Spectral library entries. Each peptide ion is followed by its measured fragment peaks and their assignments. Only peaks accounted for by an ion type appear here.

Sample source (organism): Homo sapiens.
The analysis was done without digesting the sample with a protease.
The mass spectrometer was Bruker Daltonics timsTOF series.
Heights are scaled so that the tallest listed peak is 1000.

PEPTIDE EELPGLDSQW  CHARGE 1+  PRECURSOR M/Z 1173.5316
383.190	33 <int. PGLD>
470.216	36 <int. PGLDS>
508.235	23 <b5-H2O>
535.214	19 <y4>
598.279	104 <int. PGLDSQ>
621.316	42 <b6-H2O>
639.330	99 <b6>
648.300	37 <y5>
754.358	37 <b7>
784.355	19 <y7-H2O>
785.342	72 <y7-NH3>
802.368	1000 <y7>
841.393	54 <b8>
897.458	22 <y8-H2O>
915.451	216 <y8>
941.464	17 <a9>
969.452	101 <b9>
1155.517	56 <precursor-H2O>
Probability correct: 99%

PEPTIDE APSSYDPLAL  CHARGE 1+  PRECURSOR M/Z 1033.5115
326.167	44 <int. DPL>
343.150	74 <b4>
397.201	87 <int. DPLA>
413.268	366 <y4>
488.209	81 <b5-H2O>
528.292	121 <y5>
550.212	227 <int. PSSYD>
603.235	143 <b6-H2O>
621.246	1000 <b6>
647.271	43 <int. PSSYDP>
718.320	95 <b7>
778.403	31 <y7>
803.388	81 <a8>
831.385	378 <b8>
874.432	37 <a9>
884.402	99 <b9-H2O>
902.422	434 <b9>
962.472	47 <y9>
1016.502	65 <precursor-NH3>
Probability correct: 99%

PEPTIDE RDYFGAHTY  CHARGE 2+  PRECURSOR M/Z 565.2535
272.128	14 <b2>
402.180	92 <y3-H2O>
415.188	12 <b7-H2O²⁺>
420.184	40 <y3>
473.209	15 <y4-H2O>
530.230	22 <y5-H2O>
554.268	37 <a4>
582.269	34 <b4>
611.292	36 <a5>
621.279	11 <b5-H2O>
622.264	17 <b5-NH3>
639.283	164 <b5>
677.305	39 <y6-H2O>
682.324	607 <a6>
693.290	69 <b6-NH3>
710.320	1000 <b6>
819.386	289 <a7>
847.377	553 <b7>
920.426	107 <a8>
930.413	72 <b8-H2O>
948.436	274 <b8>
955.380	25 <y8-H2O>
973.409	21 <y8>
1129.497	636 <precursor>
Probability correct: 99%

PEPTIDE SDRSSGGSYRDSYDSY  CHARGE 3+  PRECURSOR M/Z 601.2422
269.109	26 <y2>
527.236	22 <b10²⁺>
590.238	12 <b6>
647.274	13 <b7>
734.296	13 <b8>
758.311	11 <b14-H2O²⁺>
887.344	17 <y7-H2O>
1168.476	45 <b11>
1238.486	13 <b12-NH3>
1255.523	127 <b12>
1390.590	74 <a13>
1400.562	23 <b13-H2O>
1418.584	236 <b13>
1515.586	16 <b14-H2O>
1516.579	34 <b14-NH3>
1533.608	1000 <b14>
1592.637	37 <a15>
1599.626	11 <y14>
1602.630	213 <b15-H2O>
1620.647	692 <b15>
Probability correct: 99%